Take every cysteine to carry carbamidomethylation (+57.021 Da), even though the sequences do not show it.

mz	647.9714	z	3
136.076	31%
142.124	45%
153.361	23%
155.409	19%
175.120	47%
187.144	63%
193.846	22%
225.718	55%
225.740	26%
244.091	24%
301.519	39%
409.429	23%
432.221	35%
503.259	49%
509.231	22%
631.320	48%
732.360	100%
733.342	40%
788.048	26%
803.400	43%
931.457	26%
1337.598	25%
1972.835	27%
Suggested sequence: LTDM[+15.9949]KQYDQATQAQER
Conf.: secure
Bond coverage: 9 of 15 | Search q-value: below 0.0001 | Observed mass: 1940.892 Da
Marked peaks: 136.076 [imm(Y)], 175.120 [y1], 187.144 [a2], 244.091 [internal-DQ], 432.221 [y3], 503.259 [y4], 631.320 [y5], 732.360 [y6], 733.342 [b6], 803.400 [y7], 931.457 [y8], 1337.598 [y11]

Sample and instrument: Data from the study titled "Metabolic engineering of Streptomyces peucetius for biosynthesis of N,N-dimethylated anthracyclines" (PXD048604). Taxon: Streptomyces peucetius subsp. caesius. The proteins had been digested by trypsin. MS instrument: Q Exactive HF | fragmentation: HCD.